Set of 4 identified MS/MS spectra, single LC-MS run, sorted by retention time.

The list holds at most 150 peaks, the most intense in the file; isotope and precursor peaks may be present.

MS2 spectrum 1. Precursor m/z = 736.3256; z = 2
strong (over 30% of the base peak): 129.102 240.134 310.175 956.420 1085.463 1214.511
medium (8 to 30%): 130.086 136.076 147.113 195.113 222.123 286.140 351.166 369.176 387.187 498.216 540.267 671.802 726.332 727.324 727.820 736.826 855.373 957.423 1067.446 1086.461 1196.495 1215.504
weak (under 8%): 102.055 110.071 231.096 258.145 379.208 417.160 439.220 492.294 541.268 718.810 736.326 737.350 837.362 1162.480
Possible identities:
  EKEETEGETEYK (prob. 99%)
Theoretical neutral mass: 1470.6362 Da
Matched peaks: 147.11 [y1], 310.18 [y2], 439.22 [y3], 540.27 [y4], 726.33 [y6], 855.37 [y7], 956.42 [y8], 1085.46 [y9], 1214.51 [y10], 671.80 [y11(2+)], 258.15 [b2], 387.19 [b3], 1162.48 [b10], 129.10 [y1-H2O], 130.09 [y1-NH3], 837.36 [y7-H2O], 1067.45 [y9-H2O], 1196.50 [y10-H2O], 240.13 [b2-H2O], 369.18 [b3-H2O], 498.22 [b4-H2O], 102.06 [a1], 727.32 [prec-H2O(2+)], 736.33 [prec(2+)], 231.10 [ET internal], 417.16 [ETEG internal], 136.08 [immonium Y], 541.27 [y4 M+1], 727.82 [prec-H2O(2+) M+1], 957.42 [y8 M+1], 1086.46 [y9 M+1], 1215.50 [y10 M+1]

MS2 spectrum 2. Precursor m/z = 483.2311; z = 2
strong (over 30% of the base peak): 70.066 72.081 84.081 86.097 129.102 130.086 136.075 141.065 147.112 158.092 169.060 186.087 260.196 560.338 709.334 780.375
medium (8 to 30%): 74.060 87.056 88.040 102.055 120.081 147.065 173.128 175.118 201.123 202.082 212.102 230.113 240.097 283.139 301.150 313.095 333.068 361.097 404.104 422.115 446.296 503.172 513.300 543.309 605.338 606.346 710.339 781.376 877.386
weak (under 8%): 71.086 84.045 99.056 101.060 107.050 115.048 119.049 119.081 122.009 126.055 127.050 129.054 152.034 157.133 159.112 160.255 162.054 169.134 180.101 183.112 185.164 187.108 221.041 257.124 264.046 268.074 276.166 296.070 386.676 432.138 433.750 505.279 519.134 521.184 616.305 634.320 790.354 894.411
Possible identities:
  ANAC(+45.99)NSVIK (prob. 99%)
Theoretical neutral mass: 964.4470 Da
Matched peaks: 147.11 [y1], 260.20 [y2], 446.30 [y4], 560.34 [y5], 709.33 [y6], 780.38 [y7], 894.41 [y8], 186.09 [b2], 257.12 [b3], 129.10 [y1-H2O], 130.09 [y1-NH3], 543.31 [y5-NH3], 877.39 [y8-NH3], 169.06 [b2-NH3], 240.10 [b3-NH3], 158.09 [a2], 159.11 [SV-CO internal], 187.11 [SV internal], 202.08 [NS internal], 221.04 [AC(+45.99) internal], 264.05 [C(+45.99)N internal], 283.14 [NSV-H2O internal], 301.15 [NSV internal], 422.12 [AC(+45.99)NS internal], 72.08 [immonium V], 84.08 [immonium K-NH3], 86.10 [immonium L/I], 87.06 [immonium N], 710.34 [y6 M+1], 781.38 [y7 M+1]

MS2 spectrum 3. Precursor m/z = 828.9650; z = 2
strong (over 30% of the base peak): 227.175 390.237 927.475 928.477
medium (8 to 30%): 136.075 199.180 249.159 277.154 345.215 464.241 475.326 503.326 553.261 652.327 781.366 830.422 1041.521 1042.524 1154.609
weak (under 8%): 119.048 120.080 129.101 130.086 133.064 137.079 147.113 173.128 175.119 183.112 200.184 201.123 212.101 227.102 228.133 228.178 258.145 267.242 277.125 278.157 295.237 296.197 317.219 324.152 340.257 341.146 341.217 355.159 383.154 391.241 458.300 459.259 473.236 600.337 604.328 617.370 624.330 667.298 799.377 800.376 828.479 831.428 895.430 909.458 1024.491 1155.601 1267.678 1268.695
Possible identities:
  LLYILNPPETQVEK (prob. 99%)
Theoretical neutral mass: 1655.9134 Da
Matched peaks: 147.11 [y1], 604.33 [y5], 927.48 [y8], 464.24 [y8(2+)], 1041.52 [y9], 1154.61 [y10], 1267.68 [y11], 227.18 [b2], 390.24 [b3], 503.33 [b4], 129.10 [y1-H2O], 130.09 [y1-NH3], 258.15 [y2-H2O], 909.46 [y8-H2O], 1024.49 [y9-NH3], 199.18 [a2], 475.33 [a4], 212.10 [NP internal], 227.10 [PE internal], 228.13 [LN internal], 249.16 [LY-CO internal], 277.15 [LY internal], 324.15 [PPE internal], 341.22 [ILN internal], 553.26 [PPETQ internal], 652.33 [PPETQV internal], 136.08 [immonium Y], 137.08 [immonium Y M+1], 200.18 [a2 M+1], 228.18 [b2 M+1], 278.16 [LY internal M+1], 391.24 [b3 M+1], 928.48 [y8 M+1], 1042.52 [y9 M+1]

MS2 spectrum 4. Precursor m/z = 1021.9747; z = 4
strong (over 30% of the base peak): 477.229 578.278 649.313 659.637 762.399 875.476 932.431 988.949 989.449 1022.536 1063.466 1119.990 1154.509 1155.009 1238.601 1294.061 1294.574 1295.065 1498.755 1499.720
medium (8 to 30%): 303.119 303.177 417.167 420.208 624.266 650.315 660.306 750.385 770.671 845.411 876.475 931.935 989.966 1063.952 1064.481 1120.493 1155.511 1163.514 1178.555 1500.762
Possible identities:
  SNNTSKPSHSVDAHTAEVNC(+45.99)LSFNPYSEFILATGSADK (prob. 90%)
Theoretical neutral mass: 4083.8579 Da
Matched peaks: 420.21 [y4], 477.23 [y5], 578.28 [y6], 649.31 [y7], 762.40 [y8], 875.48 [y9], 1238.60 [y12], 1498.76 [y14], 417.17 [b4], 931.94 [b18(2+)], 988.95 [b19(2+)], 659.64 [b19(3+)], 1063.47 [b20(2+)], 1119.99 [b21(2+)], 1163.51 [b22(2+)], 1294.06 [b24(2+)], 1154.51 [b22-H2O(2+)], 624.27 [PYSEF internal], 650.32 [y7 M+1], 876.48 [y9 M+1], 989.45 [b19(2+) M+1], 1120.49 [b21(2+) M+1], 1155.01 [b22-H2O(2+) M+1], 1155.51 [b22-H2O(2+) M+2], 1294.57 [b24(2+) M+1], 1295.07 [b24(2+) M+2]

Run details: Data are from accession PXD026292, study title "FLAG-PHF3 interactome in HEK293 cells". Organism: Homo sapiens. Recorded for this sample: strain: HEK293T; material: cells (anti-FLAG immunoprecipitate); time: 48 h after transfection; extract: glycine eluate, trypsin digest. Protease for the digest: trypsin. Note that the data were acquired on Q Exactive with HCD fragmentation.